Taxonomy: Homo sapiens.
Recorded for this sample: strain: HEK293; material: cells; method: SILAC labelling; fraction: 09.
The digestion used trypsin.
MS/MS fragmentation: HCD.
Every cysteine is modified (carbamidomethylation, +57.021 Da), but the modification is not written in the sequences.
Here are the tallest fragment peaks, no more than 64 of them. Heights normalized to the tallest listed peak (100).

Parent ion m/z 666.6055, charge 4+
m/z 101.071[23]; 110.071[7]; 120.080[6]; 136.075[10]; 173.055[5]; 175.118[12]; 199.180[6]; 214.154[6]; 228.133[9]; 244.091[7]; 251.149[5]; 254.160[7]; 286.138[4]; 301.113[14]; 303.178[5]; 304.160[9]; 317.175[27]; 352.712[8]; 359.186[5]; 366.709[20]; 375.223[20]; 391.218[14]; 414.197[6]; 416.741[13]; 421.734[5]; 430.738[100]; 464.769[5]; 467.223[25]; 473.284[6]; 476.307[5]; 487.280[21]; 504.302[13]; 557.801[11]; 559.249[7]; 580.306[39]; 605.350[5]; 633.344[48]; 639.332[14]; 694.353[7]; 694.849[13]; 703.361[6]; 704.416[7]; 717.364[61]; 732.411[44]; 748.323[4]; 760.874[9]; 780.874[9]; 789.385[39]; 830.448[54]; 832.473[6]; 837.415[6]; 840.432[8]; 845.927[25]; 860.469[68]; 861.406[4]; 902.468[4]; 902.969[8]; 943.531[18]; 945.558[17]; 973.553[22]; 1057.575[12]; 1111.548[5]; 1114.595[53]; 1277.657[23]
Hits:
- PRHIEVQILGDQYGNILHLYER: 99%
Mods: none; Precursor mass error: -1.9 ppm; Intensity explained: 91%; Backbone bonds with an ion: 20 of 21; Protein: Pyruvate carboxylase, mitochondrial (PC, P11498); Residues whose order the peaks leave open: P1-R2
Matched peaks:
101.071 → imm Q
110.071 → imm H
136.075 → imm Y
173.055 → internal GD
175.118 → y1
228.133 → internal VQ
244.091 → internal DQ
251.149 → internal HI
254.160 → b2
286.138 → internal LGD
301.113 → internal GDQ
304.160 → y2
317.175 → b5^2+
359.186 → y5^2+
366.709 → b6^2+
391.218 → b3
414.197 → internal LGDQ
421.734 → b7-H2O^2+
430.738 → b7^2+
467.223 → y3
476.307 → a4
487.280 → b8^2+
504.302 → b4
557.801 → y9^2+
580.306 → y4
605.350 → a5
633.344 → b5
639.332 → y10^2+
694.353 → y11-H2O^2+
694.849 → y11-NH3^2+
703.361 → y11^2+
704.416 → a6
717.364 → y5
732.411 → b6
760.874 → y12^2+
780.874 → y13-NH3^2+
789.385 → y13^2+
830.448 → y6
832.473 → a7
837.415 → y14-NH3^2+
845.927 → y14^2+
860.469 → b7
902.468 → y15^2+
902.969 → y15^2+ isotope
943.531 → y7
945.558 → a8
973.553 → b8
1057.575 → y8
1114.595 → y9
1277.657 → y10